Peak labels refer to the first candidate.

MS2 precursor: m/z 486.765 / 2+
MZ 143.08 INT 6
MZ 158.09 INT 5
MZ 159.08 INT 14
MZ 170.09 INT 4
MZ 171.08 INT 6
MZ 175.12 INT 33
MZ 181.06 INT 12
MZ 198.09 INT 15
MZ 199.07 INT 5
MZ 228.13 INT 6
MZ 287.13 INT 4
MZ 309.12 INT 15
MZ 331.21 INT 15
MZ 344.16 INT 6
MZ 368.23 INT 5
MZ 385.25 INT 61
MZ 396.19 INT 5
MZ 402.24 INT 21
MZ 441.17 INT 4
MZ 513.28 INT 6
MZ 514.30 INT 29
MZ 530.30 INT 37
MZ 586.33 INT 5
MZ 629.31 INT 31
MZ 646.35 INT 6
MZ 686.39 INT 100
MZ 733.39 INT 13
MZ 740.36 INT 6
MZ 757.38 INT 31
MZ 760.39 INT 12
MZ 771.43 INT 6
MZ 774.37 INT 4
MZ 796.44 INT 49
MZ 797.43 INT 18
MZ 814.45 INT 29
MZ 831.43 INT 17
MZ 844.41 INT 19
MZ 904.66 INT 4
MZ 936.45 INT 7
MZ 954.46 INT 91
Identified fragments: y1+ = 175.12, y3+ = 331.21, y4+ = 402.24, y5+ = 530.30, y7+ = 686.39, y8+ = 814.45, b2+ = 159.08, b3+ = 287.13, b4+ = 344.16, y1-NH3+ = 158.09, y8-NH3+ = 797.43, AGV internal = 228.13
Leading candidate: SAQGVQAGVR - 0.99
Modified residues: none
Monoisotopic mass: 971.5148 Da
Intensity explained: 38%
Bonds covered: 7 of 9
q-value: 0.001
Precursor neutral mass: 971.515 Da
Residues whose order the peaks leave open: S1-A2, G8-V9

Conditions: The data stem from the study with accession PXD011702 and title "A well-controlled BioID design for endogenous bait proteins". Sampled organism(s): Homo sapiens. Recorded for this sample: strain: HCT116; material: cells; treatment: doxorubicin and biotin; dose: doxorubicin 1 µM; biotin 50 µM; time: 24 h; medium: McCoy's 5A with dialyzed FBS; extract: streptavidin enrichment of biotinylated proteins. Peptides were produced with trypsin as the protease. MS instrument: Q Exactive. Fragment peaks have been charge-reduced to 1+ wherever their charge could be determined.